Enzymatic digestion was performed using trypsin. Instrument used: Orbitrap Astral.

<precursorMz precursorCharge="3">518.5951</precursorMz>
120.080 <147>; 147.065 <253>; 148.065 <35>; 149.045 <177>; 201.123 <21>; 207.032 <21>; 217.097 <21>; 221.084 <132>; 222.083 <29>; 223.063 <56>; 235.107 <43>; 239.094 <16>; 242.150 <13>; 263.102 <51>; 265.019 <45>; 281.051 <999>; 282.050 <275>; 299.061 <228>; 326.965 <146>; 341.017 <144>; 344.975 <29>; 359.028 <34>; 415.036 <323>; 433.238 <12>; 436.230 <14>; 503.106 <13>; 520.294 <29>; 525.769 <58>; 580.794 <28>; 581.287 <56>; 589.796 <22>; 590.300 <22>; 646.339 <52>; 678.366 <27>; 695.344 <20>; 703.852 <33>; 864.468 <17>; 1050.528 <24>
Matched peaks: 436.230 y3 +FNR, 678.366 y5 +NK, 864.468 y7 +SV, 1050.528 y9 +GE, 525.769 y9++, 589.796 y10++ +Q, 646.339 y11++ +L, 703.852 y12++ +D, 263.102 b2 +FD, 580.794 y10-H2O++, 581.287 y10-NH3++, 695.344 y12-NH3++, 235.107 a2, 120.080 imm. F, 590.300 y10++ isotope
Proposed sequence: FDLQGESVNKFNR
Chance of being right: 0.99
Next best: none close
Formula: C68H104N20O22 | Calculated mass: 1552.7634 Da | Error: +0.0 ppm | Share of listed intensity explained: 17% | Cleavages seen: 7 of 12 | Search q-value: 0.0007 | Measured neutral mass: 1552.763 Da